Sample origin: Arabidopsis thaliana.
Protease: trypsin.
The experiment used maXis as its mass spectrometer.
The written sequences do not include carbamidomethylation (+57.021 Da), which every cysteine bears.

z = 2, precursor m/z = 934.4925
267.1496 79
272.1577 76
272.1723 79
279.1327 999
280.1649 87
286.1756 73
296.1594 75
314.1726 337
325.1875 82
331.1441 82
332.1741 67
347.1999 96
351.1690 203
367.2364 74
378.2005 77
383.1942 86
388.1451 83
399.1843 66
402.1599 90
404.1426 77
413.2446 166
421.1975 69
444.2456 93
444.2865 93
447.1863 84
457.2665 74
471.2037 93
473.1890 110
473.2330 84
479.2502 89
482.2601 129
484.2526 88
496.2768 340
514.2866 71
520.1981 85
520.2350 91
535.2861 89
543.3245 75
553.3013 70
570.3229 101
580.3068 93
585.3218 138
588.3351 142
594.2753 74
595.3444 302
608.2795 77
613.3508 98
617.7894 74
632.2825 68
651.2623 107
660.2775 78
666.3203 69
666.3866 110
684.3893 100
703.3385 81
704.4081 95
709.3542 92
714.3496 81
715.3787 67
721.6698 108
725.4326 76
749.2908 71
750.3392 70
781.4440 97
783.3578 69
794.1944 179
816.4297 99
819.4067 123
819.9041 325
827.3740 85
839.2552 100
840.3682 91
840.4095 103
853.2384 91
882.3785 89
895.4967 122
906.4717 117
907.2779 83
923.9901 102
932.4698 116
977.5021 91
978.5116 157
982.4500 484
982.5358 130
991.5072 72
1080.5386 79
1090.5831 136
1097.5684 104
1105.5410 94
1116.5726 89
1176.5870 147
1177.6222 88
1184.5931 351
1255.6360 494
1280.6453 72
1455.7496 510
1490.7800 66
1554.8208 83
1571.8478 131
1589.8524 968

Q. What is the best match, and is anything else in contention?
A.
1. EALVSLASDSGLHPLVPY | 99%

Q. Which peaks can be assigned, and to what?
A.
y2 279.1327
y3 378.2005
y5 588.3351
y8 895.4967
y9 982.5358
y10 1097.5684
y11 1184.5931
y12 1255.6360
y14 1455.7496
y15 1554.8208
b3 314.1726
b4 413.2446
b6 613.3508
b7 684.3893
b13 1280.6453
b15 1490.7800
b16 1589.8524
b3-18 296.1594
b5-18 482.2601
b6-18 595.3444
b7-18 666.3866
b16-18 1571.8478
a3 286.1756
internal-SLA 272.1577

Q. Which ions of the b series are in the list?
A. b3, b4, b6, b7, b13, b15 and b16.

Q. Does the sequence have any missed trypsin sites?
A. No missed sites.

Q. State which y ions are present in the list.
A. y2, y3, y5, y8, y9, y10, y11, y12, y14 and y15.

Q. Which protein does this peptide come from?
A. Transcription initiation factor TFIID subunit 6 (TAF6, Q9MAU3), residues 196 to 213 (shared; other genes: 4).